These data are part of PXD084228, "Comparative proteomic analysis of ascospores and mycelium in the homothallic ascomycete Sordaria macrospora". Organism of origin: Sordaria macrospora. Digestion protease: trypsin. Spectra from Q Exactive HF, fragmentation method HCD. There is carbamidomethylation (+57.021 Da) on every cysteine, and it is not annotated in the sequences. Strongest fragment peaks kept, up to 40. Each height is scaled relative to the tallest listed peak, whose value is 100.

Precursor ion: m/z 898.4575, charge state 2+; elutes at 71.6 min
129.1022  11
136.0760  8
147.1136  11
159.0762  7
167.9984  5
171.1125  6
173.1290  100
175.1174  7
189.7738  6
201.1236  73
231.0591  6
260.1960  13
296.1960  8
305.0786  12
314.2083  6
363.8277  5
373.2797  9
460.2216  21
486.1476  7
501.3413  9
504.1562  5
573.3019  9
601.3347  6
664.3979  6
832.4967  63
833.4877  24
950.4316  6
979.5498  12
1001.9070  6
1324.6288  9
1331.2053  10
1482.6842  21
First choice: SLLGTDDDFPAYQILK
Est. probability: 99%
Other contenders: none in contention
PTMs: none
Molecular formula: C82H126N18O27
Theoretical neutral mass: 1794.9040 Da
Error: -2.0 ppm
Share of listed intensity explained: 76%
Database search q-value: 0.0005
Source protein: Uncharacterized protein (SMACR_08610, A0A8S8ZIB3)
Protein positions: 844-859
Organism: Sordaria macrospora
Residues the ladder does not order: S1-L2, G4-T5, P10-A11
Fragment matches: 129.1022 -> y1-H2O, 136.0760 -> Y immonium, 147.1136 -> y1, 159.0762 -> internal GT, 171.1125 -> internal LG, 173.1290 -> a2, 201.1236 -> b2, 231.0591 -> internal DD, 260.1960 -> y2, 296.1960 -> b3-H2O, 314.2083 -> b3, 373.2797 -> y3, 501.3413 -> y4, 573.3019 -> internal PAYQI, 664.3979 -> y5, 832.4967 -> y7, 979.5498 -> y8, 1324.6288 -> y11, 1482.6842 -> y13